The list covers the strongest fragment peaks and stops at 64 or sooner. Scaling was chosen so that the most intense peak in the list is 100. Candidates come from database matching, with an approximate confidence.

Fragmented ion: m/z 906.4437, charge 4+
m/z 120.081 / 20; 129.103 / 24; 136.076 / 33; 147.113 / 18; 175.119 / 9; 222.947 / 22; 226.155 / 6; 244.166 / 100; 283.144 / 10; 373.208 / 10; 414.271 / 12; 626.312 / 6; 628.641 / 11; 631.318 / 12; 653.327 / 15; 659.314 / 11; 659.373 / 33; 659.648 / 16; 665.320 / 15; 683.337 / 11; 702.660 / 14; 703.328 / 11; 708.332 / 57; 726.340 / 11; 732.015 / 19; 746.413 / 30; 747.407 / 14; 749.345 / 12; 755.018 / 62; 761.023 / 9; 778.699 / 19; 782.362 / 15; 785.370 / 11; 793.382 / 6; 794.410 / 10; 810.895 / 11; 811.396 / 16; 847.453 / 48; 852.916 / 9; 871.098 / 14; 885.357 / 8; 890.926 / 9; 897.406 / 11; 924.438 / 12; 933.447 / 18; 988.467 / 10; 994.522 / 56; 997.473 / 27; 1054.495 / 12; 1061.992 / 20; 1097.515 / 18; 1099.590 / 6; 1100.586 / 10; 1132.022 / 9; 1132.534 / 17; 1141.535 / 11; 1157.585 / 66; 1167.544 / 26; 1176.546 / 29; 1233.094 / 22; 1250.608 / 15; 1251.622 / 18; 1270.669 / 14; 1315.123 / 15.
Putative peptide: KLLNEASTTHHC[+57.0215]VETGSQEASAIYFTSGTSGLPK isolated at M+1
Reliability: very likely, 90%
Next best: -
Modifications: carbamidomethylation on C12; Molecular formula: C155H245N43O55S; Calculated mass: 3620.7417 Da; Explained intensity: 60%; Precursor neutral mass: 3621.746 Da (M+1 peak)
Marked peaks:
mz,ion
147.113,y(1)
244.166,y(2)
414.271,y(4)
659.373,y(7)
847.453,y(9)
994.522,y(10)
1157.585,y(11)
1270.669,y(12)
810.895,b(14)^2
933.447,b(17)^2
997.473,b(18)^2
665.320,b(18)^3
1061.992,b(19)^2
708.332,b(19)^3
1097.515,b(20)^2
732.015,b(20)^3
761.023,b(21)^3
1176.546,b(22)^2
1233.094,b(23)^2
988.467,b(27)^3
129.103,y(1)-18
226.155,b(4)-18^2
924.438,b(17)-18^2
1132.022,b(21)-18^2
1167.544,b(22)-18^2
120.081,F immonium
136.076,Y immonium
811.396,b(14)^2 isotope

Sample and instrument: This sample is of Homo sapiens origin. Sample conditions: material: kidney tissue; method: LC-MS/MS, Q Exactive HF. Proteins were cut into peptides with trypsin. Fragmentation by HCD.